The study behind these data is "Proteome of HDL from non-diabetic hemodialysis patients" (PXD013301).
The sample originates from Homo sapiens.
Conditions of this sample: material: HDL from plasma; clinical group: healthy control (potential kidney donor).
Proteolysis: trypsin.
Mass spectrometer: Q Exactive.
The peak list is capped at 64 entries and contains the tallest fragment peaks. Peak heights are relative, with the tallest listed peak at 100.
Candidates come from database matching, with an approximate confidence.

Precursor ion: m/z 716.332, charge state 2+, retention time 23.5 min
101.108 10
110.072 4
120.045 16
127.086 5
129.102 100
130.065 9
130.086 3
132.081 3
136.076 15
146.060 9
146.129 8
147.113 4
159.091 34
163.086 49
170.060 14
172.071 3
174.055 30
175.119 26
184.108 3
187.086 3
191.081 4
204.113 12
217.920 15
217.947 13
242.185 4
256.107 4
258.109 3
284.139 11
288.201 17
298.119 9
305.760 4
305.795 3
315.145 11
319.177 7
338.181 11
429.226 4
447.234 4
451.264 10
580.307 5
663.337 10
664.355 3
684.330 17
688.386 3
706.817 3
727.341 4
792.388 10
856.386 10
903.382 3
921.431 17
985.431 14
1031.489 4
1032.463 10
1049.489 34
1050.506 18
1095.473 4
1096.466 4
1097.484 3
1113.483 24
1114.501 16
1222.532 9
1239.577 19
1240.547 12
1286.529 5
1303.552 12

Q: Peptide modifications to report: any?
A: Yes, namely oxidation to kynurenine on W2 and oxidation on M6.

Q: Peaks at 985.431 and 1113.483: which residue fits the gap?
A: The separation is 128.052, consistent with glutamine (Q) at residue mass 128.059.

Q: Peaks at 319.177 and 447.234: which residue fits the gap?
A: The gap is 128.057, which matches glutamine (Q), residue mass 128.059.

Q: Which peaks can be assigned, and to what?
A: 159.09 = imm(W), 1049.49 = y8-CH4SO, 175.12 = y1, 1113.48 = y8, 684.33 = precursor-CH4SO²⁺, 921.43 = y7-CH4SO, 136.08 = imm(Y), 985.43 = y7, 1303.55 = y9, 338.18 = y2, 856.39 = y6, 792.39 = y6-CH4SO, 451.26 = y3, 101.11 = a1, 319.18 = b2, 580.31 = y4, 1286.53 = y9-NH3, 429.23 = b3-H2O, 447.23 = b3, 1096.47 = y8-NH3, 727.34 = y5, 1095.47 = y8-H2O

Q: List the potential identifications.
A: KW[+3.9949]QEEM[+15.9949]ELYR
Assignment confidence: 90%

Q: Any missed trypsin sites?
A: 1, after K1.

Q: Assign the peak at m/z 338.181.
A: It is y2 at m/z 338.181: the last 2 residues (YR), charge 1+.

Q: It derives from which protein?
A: Apolipoprotein A-I (APOA1, P02647), residues 131 to 140.